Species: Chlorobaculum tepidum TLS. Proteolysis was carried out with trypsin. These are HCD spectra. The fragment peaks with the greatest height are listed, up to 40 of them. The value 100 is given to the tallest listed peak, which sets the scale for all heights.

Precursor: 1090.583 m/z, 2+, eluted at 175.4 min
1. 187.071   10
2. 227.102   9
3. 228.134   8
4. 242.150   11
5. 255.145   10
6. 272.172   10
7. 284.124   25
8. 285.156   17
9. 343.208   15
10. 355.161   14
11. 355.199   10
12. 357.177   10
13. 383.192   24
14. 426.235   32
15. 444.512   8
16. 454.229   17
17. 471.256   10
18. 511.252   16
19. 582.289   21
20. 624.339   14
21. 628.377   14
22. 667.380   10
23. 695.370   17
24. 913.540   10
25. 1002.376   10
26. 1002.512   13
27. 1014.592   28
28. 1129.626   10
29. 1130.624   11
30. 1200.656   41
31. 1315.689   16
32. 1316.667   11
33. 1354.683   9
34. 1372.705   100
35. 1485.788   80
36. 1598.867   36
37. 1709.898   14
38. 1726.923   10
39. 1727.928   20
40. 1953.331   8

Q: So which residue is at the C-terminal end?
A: R, that is, arginine.

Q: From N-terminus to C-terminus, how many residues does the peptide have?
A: Number of residues: 22.

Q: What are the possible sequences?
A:
- APEGVQILGDADTSVVSVVAPR (0.99)

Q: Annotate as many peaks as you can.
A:
272.172 → y2
343.208 → y3
628.377 → y6
913.540 → y9
1014.592 → y10
1129.626 → y11
1200.656 → y12
1315.689 → y13
1372.705 → y14
1485.788 → y15
1598.867 → y16
1726.923 → y17
355.161 → b4
454.229 → b5
582.289 → b6
695.370 → b7
255.145 → y2-NH3
1354.683 → y14-H2O
1709.898 → y17-NH3
426.235 → a5
667.380 → a7
187.071 → internal EG
227.102 → internal PE
228.134 → internal VQ
242.150 → internal QI
284.124 → internal PEG
285.156 → internal GVQ
357.177 → internal LGDA
383.192 → internal PEGV
511.252 → internal PEGVQ
624.339 → internal PEGVQI
1130.624 → y11 isotope
1727.928 → y17 isotope

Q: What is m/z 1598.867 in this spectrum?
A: The ion y16 gives the peak at m/z 1598.867; it corresponds to the last 16 residues (ILGDADTSVVSVVAPR), charge 1+.

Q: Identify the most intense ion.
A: m/z 1372.705: y14, the last 14 residues (GDADTSVVSVVAPR), charge 1+.

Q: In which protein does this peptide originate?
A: Large ribosomal subunit protein bL25 (rplY, Q8KCQ1), residues 164 to 185.